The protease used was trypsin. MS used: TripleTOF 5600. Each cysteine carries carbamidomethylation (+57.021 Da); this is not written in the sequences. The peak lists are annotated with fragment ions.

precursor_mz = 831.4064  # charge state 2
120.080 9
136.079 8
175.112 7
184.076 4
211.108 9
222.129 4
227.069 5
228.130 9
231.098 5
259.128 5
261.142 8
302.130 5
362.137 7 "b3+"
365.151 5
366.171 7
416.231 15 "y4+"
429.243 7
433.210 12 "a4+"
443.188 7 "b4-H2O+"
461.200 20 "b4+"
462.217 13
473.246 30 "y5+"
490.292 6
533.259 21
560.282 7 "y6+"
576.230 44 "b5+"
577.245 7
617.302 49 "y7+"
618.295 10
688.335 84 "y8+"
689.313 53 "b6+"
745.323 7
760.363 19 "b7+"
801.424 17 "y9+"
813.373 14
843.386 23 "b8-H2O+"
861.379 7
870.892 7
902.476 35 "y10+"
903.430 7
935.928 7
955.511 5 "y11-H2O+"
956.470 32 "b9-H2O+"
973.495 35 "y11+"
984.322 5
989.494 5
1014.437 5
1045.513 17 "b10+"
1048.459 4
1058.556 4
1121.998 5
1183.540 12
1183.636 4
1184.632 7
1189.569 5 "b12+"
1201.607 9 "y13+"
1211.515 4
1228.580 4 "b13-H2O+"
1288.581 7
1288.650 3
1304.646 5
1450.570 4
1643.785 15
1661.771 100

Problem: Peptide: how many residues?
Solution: 17 residues in total.

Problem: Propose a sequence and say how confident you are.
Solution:
* [-17.0265]-QYSVDLATIAGSGPSGR	near certain

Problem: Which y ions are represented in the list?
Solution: y4, y5, y6, y7, y8, y9, y10, y11 and y13.

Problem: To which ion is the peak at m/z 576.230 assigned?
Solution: m/z 576.230, ion b5+, the first 5 residues (QYSVD), charge 1+.

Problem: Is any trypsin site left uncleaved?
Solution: None present.

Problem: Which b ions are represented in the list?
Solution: b3, b4, b5, b6, b7, b10 and b12.